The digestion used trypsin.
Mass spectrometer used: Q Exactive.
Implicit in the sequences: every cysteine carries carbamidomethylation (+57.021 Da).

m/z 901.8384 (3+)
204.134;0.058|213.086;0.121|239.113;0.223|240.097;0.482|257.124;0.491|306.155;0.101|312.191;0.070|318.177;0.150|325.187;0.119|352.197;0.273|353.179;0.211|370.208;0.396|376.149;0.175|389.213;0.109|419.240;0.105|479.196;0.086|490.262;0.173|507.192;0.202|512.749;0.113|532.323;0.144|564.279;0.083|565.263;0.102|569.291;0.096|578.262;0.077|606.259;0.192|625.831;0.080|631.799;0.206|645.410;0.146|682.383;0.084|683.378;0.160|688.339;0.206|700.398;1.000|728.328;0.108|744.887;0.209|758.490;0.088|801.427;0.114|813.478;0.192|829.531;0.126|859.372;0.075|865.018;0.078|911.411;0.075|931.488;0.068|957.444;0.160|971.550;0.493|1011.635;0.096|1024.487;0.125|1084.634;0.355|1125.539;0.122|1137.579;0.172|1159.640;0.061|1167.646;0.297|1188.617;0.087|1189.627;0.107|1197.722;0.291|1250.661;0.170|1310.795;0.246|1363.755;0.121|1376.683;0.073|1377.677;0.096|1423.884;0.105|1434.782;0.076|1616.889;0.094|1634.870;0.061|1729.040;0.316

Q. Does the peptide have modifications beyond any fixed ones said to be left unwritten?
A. Nope.

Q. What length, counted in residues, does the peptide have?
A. It contains 25 residues.

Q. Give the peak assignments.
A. y2 +GK (204.134); y3 +N (318.177); y4 +A (389.213); y5 +T (490.262); y7 +PL (700.398); y8 +L (813.478); y10 +AS (971.550); y11 +L (1084.634); y12 +L (1197.722); y13 +L (1310.795); y14 +L (1423.884); y17 +PAH (1729.040); y17++ (865.018); y22++ (1167.646); b2 +QQ (257.124); b3 +L (370.208); y7-H2O (682.383); b2-H2O (239.113); b2-NH3 (240.097); b3-H2O (352.197); b3-NH3 (353.179); b5-H2O (564.279); b5-NH3 (565.263); b6-NH3 (728.328); b7-NH3 (859.372); b8-H2O (957.444); b10-H2O (1125.539); b11-H2O++ (631.799); b12-H2O++ (688.339); b13-H2O++ (744.887); b14-H2O++ (801.427); int(PD) (213.086); int(PAH) (306.155); int(PLT) (312.191); int(PDY) (376.149); int(PAHL) (419.240); int(PDYM) (507.192); int(PAHLL) (532.323); int(PDYMV) (606.259); int(PAHLLL) (645.410)

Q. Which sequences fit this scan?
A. QQLPDYMVPAHLLLLASLPLTANGK
Certainty: high, 99%

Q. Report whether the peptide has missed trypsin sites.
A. None present.